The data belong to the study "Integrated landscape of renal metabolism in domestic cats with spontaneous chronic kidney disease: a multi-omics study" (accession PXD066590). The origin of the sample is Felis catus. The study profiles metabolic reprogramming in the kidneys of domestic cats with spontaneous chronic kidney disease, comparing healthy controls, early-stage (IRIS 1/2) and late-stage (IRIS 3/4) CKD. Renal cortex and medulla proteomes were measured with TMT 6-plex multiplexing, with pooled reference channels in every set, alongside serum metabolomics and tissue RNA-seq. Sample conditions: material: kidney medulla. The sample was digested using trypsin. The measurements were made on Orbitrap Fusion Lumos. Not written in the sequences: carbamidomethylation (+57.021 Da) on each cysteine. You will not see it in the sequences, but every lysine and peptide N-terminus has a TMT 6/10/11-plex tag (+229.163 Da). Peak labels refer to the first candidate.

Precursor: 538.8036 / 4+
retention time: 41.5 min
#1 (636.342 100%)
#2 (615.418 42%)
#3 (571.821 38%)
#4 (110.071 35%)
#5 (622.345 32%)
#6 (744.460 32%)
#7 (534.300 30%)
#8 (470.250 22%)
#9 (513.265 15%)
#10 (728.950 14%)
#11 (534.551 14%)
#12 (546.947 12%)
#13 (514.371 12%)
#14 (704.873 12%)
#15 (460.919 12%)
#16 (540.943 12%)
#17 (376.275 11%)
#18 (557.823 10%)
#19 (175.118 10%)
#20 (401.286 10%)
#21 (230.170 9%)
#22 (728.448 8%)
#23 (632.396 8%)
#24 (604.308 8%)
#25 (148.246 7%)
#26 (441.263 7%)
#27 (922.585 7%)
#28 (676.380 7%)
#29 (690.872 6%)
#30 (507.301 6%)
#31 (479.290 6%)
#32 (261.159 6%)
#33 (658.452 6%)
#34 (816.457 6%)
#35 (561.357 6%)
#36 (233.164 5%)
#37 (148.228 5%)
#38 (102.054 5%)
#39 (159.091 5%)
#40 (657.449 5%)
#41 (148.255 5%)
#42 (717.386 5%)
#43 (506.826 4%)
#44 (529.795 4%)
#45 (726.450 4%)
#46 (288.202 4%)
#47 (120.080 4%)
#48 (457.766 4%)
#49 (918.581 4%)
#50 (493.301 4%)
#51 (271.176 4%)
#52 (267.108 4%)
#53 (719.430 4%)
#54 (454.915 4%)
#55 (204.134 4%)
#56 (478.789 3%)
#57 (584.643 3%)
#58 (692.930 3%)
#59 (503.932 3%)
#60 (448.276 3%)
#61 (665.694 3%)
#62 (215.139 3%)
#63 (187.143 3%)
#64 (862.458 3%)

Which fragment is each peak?
102.05 is E immonium; 110.07 is H immonium; 175.12 is y1; 187.14 is int(TL-CO); 215.14 is int(TL); 230.17 is whole tag; 267.11 is int(EH); 271.18 is y2-NH3; 288.20 is y2; 401.29 is y3; 441.26 is y7 2+; 457.77 is b6 2+; 470.25 is b10 3+; 507.30 is b7 2+; 513.27 is b11 3+; 514.37 is y4; 534.30 is precursor-H2O 4+; 534.55 is precursor-NH3 4+; 546.95 is b12 3+; 571.82 is b8 2+; 584.64 is b13 3+; 615.42 is y5; 636.34 is b9 2+; 704.87 is b10 2+; 726.45 is y6-H2O; 744.46 is y6

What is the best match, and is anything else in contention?
TLREQGVEEHETLLLR (0.99)

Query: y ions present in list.
y1, y2, y3, y4, y5, y6 and y7.